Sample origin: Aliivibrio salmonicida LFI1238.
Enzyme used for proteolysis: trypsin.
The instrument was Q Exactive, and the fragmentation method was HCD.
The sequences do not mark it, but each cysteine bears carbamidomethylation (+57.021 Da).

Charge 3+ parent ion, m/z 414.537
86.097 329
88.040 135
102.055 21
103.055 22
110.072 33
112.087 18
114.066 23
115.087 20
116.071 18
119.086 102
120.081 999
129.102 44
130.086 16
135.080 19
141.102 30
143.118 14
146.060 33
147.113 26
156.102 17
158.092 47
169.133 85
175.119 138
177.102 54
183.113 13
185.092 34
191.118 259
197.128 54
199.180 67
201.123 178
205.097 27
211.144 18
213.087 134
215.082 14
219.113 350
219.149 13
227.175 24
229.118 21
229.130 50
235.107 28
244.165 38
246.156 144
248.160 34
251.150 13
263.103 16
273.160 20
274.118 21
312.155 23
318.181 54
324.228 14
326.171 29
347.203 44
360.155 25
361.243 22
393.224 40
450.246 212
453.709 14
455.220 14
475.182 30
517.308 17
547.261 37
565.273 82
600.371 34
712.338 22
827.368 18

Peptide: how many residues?
11 residues in total.

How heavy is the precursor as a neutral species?
1240.589 Da = 3 × (m/z − 1.00728).

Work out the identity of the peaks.
m/z 88.04: imm. D
m/z 112.09: imm. R-17
m/z 120.08: imm. F
m/z 158.09: y1-17
m/z 169.13: internal VP-28
m/z 175.12: y1
m/z 177.10: internal GF-28
m/z 185.09: internal PD-28
m/z 191.12: a2
m/z 197.13: internal VP
m/z 205.10: internal GF
m/z 213.09: internal PD
m/z 219.11: b2
m/z 229.13: y2-17
m/z 235.11: internal DF-28
m/z 246.16: y2
m/z 263.10: internal DF
m/z 312.16: internal VPD
m/z 318.18: b3
m/z 360.16: internal PDF
m/z 393.22: y3
m/z 450.25: y4
m/z 453.71: y8-18^2+
m/z 475.18: internal PDFD
m/z 547.26: y5-18
m/z 565.27: y5
m/z 712.34: y6
m/z 827.37: y7

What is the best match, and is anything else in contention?
1. AFVPDFDGFAR (99%)